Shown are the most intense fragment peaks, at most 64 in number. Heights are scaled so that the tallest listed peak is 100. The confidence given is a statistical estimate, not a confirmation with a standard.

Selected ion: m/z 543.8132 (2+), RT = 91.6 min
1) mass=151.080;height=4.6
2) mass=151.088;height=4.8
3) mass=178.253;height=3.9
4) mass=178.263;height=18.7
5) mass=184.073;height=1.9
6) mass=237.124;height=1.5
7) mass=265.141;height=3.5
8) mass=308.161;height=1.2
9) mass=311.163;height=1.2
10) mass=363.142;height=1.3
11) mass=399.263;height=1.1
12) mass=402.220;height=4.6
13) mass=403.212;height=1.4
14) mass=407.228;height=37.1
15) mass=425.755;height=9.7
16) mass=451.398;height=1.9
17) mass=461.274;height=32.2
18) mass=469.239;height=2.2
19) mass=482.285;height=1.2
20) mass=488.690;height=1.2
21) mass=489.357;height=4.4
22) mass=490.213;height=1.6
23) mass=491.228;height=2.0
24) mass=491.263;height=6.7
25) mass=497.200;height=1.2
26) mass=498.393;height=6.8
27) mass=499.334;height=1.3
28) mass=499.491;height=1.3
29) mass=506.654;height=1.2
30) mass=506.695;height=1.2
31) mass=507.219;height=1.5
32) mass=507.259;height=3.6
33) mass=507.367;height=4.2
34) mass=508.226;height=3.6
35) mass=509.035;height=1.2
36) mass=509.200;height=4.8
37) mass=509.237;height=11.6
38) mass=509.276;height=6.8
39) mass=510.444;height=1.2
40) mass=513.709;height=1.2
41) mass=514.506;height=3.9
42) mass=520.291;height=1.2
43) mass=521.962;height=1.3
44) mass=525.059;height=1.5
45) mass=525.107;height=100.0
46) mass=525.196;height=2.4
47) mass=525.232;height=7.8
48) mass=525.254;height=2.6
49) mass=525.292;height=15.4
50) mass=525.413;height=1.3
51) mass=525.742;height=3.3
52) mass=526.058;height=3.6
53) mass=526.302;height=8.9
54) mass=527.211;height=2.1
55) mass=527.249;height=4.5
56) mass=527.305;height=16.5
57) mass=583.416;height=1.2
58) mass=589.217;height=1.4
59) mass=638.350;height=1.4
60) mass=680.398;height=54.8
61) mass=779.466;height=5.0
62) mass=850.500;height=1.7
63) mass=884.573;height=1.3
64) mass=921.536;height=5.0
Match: QEPLLVVAAF
ID confidence: 90%
Other possibilities: nothing close
Modified residues: none
Chemical formula: C52H83N11O14
Calculated mass: 1085.6121 Da
Mass error: -0.2 ppm
Intensity explained: 24%
Bonds covered: 4 of 9
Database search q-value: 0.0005
Precursor neutral mass: 1085.612 Da
Peak assignments:
237.124 → y2+
308.161 → y3+
407.228 → y4+
680.398 → b6+
779.466 → b7+
850.500 → b8+
921.536 → b9+

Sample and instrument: Organism: Homo sapiens. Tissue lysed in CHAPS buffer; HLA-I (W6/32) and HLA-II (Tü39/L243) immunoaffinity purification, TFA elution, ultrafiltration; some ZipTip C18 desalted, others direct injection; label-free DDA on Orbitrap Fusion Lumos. Sample conditions: material: brain tumor tissue; clinical group: medulloblastoma; extract: HLA class I immunoprecipitation (W6/32). These peptides were analyzed without prior protease digestion. Instrument used: Orbitrap Fusion Lumos. Fragmentation used: CID.